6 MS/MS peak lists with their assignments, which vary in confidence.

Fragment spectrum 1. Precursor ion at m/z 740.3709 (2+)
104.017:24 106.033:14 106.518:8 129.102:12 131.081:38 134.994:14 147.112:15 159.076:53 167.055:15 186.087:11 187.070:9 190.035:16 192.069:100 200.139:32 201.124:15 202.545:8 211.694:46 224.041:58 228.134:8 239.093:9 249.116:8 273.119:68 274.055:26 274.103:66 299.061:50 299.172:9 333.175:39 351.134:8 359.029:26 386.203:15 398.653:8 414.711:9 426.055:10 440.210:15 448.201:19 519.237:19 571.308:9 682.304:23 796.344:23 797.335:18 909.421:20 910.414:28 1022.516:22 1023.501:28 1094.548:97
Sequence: SANIALIN(+0.98)YADGEK, probability 60%; or none of these, probability 40%
Neutral mass: 1478.727 Da
Fragment annotation:
147.112,y1
333.175,y3
448.201,y4
519.237,y5
682.304,y6
797.335,y7
910.414,y8
1023.501,y9
1094.548,y10
159.076,b2
273.119,b3
386.203,b4
129.102,y1-H2O
440.210,b5-NH3
131.081,a2
186.087,int(AN)
187.070,int(AD)
200.139,int(NI-CO)
228.134,int(NI)
299.172,int(ANI)

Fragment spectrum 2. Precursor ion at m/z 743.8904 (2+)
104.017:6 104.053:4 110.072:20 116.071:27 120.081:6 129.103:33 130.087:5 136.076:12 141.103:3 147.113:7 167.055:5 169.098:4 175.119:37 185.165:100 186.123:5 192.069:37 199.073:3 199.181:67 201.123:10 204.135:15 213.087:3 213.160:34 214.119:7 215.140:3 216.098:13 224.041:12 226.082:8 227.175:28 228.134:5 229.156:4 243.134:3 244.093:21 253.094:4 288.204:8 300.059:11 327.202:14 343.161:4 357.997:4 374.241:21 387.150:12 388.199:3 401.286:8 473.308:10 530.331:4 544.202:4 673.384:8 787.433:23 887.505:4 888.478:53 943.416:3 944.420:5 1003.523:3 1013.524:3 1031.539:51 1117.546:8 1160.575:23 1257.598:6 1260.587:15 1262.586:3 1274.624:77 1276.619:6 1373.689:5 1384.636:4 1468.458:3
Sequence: IVNEE(+14.02)TNE(+14.02)ELIR, probability 90%
Bonds covered: 11 of 11
From protein: General stress protein 16U (yceD, P80875)
Neutral mass: 1485.766 Da
Fragment annotation:
175.119,y1
288.204,y2
401.286,y3
530.331,y4
673.384,y5
787.433,y6
888.478,y7
1031.539,y8
1160.575,y9
1274.624,y10
1373.689,y11
213.160,b2
327.202,b3
1013.524,y8-H2O
1257.598,y10-NH3
185.165,a2
186.123,int(VN-CO)
199.181,int(LI-CO)
214.119,int(VN)
215.140,int(EL-CO)
216.098,int(TN)
226.082,int(NE-H2O)
227.175,int(LI)
243.134,int(EL)
244.093,int(NE)
343.161,int(VNE)
387.150,int(NEE(+14.02))

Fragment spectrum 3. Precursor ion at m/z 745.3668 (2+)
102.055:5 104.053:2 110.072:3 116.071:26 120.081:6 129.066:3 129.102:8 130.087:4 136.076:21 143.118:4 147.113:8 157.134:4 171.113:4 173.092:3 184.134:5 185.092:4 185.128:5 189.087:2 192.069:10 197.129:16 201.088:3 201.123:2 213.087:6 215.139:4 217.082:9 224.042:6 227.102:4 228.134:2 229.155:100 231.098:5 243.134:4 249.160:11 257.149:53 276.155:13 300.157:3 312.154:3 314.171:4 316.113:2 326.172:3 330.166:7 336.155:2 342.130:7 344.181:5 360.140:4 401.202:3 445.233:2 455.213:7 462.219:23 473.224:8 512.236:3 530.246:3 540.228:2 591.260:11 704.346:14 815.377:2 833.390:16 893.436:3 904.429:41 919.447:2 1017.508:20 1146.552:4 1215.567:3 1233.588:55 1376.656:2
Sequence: IE(+14.02)SEIAELEGEEK, probability 90%
Bonds covered: 11 of 12
From protein: Ribosome-binding ATPase YchF (ychF, P37518)
Neutral mass: 1488.719 Da
Fragment annotation:
147.113,y1
276.155,y2
462.219,y4
591.260,y5
704.346,y6
833.390,y7
904.429,y8
1017.508,y9
1146.552,y10
1233.588,y11
1376.656,y12
257.149,b2
344.181,b3
473.224,b4
129.102,y1-H2O
130.087,y1-NH3
815.377,y7-H2O
1215.567,y11-H2O
326.172,b3-H2O
455.213,b4-H2O
229.155,a2
445.233,a4
157.134,int(IA-CO)
173.092,int(AE-CO)
185.128,int(IA)
189.087,int(SE-CO)
201.088,int(AE)
213.087,int(E(+14.02)S-H2O)
215.139,int(EI-CO)
217.082,int(SE)
231.098,int(E(+14.02)S)
243.134,int(EI)
300.157,int(LEG)
312.154,int(SEI-H2O)
314.171,int(EIA)
316.113,int(EGE)
330.166,int(SEI)
342.130,int(E(+14.02)SE-H2O)
360.140,int(E(+14.02)SE)
401.202,int(SEIA)
102.055,immonium E

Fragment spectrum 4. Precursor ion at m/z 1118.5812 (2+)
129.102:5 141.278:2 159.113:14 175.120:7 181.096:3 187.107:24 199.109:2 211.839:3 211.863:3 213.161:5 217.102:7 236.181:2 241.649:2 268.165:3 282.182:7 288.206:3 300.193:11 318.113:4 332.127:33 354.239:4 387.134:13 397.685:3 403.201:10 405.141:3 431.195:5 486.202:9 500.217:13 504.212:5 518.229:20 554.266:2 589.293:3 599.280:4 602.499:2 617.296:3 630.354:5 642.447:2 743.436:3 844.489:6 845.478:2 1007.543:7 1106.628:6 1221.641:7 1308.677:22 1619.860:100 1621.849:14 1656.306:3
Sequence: SVICDVPTLSDVYTINEVLR, probability 90%
From protein: UDP-N-acetylglucosamine 1-carboxyvinyltransferase 1 (murAA, P70965)
Neutral mass: 2235.148 Da
Fragment annotation:
175.120,y1
288.206,y2
630.354,y5
743.436,y6
844.489,y7
1007.543,y8
1106.628,y9
1221.641,y10
1308.677,y11
1619.860,y14
187.107,b2
300.193,b3
403.201,b4
518.229,b5
617.296,b6
282.182,b3-H2O
500.217,b5-H2O
599.280,b6-H2O
159.113,a2
181.096,int(PT-H2O)
199.109,int(PT)
213.161,int(VI)
217.102,int(IC)
318.113,int(CDV)
332.127,int(ICD)
431.195,int(VICD)

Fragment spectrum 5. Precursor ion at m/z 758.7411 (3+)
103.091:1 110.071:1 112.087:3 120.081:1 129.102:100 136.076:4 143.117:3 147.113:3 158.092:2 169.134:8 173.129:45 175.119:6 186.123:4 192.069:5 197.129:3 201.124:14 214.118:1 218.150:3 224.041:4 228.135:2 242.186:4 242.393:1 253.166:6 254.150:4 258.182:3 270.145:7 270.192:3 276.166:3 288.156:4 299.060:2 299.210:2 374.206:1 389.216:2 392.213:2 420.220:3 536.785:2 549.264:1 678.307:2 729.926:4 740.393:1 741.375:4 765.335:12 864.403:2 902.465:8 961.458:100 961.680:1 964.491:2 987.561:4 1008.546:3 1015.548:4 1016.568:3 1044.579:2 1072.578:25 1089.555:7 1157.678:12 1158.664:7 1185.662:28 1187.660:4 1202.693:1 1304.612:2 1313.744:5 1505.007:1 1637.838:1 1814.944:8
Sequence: IRFPE(+14.02)TSGIGIKPVSEEGTSR, probability 80%; or none of these, probability 20%
Neutral mass: 2273.201 Da
Fragment annotation:
175.119,y1
420.220,y4
549.264,y5
678.307,y6
765.335,y7
864.403,y8
961.458,y9
1089.555,y10
270.192,b2
902.465,b8
1015.548,b9
1072.578,b10
536.785,b10^2+
1185.662,b11
1313.744,b12
158.092,y1-NH3
253.166,b2-NH3
987.561,a9
1044.579,a10
169.134,int(PV-CO)
197.129,int(PV)
228.135,int(GIG)
242.186,int(IK)
299.210,int(GIK)
112.087,immonium R-NH3
120.081,immonium F

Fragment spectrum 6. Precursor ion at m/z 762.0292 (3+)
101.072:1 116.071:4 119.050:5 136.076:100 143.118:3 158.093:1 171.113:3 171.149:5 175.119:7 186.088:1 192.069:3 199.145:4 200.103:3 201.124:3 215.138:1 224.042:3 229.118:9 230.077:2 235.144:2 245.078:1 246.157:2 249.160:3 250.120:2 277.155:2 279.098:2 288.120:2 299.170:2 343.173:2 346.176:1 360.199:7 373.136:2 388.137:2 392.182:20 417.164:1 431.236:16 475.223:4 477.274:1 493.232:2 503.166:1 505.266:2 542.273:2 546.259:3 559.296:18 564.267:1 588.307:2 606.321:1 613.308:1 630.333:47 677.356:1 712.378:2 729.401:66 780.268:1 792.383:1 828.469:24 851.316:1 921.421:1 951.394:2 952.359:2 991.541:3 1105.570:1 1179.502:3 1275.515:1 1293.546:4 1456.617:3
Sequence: IDYLTADEE(+14.02)DNYVVAQANAR, probability 55%; or IDYLTADEED(+14.02)NYVVAQANAR, probability 25%; or IDYLTADE(+14.02)EDNYVVAQANAR, probability 5%
From protein: DNA-directed RNA polymerase subunit beta (rpoB, P37870)
Neutral mass: 2283.066 Da
Fragment annotation, taking the likeliest candidate:
175.119,y1
246.157,y2
360.199,y3
431.236,y4
559.296,y5
630.333,y6
729.401,y7
828.469,y8
991.541,y9
1105.570,y10
229.118,b2
392.182,b3
505.266,b4
677.356,b6
792.383,b7
921.421,b8
1179.502,b10
1293.546,b11
1456.617,b12
158.093,y1-NH3
343.173,y3-NH3
542.273,y5-NH3
613.308,y6-NH3
712.378,y7-NH3
588.307,b5-H2O
201.124,a2
477.274,a4
143.118,int(VA-CO)
171.113,int(VA)
171.149,int(VV-CO)
186.088,int(AN)
199.145,int(VV)
200.103,int(AQ)
215.138,int(LT)
230.077,int(DN)
245.078,int(DE)
249.160,int(YL-CO)
277.155,int(YL)
279.098,int(DY)
288.120,int(TAD)
299.170,int(VAQ)
373.136,int(E(+14.02)DN)
388.137,int(DEE(+14.02))
417.164,int(TADE)
493.232,int(DYLT)
503.166,int(DEE(+14.02)D)
101.072,immonium Q
136.076,immonium Y

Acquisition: Organism: Bacillus subtilis subsp. subtilis str. 168. The sample was digested using trypsin. Instrument for these spectra: Q Exactive.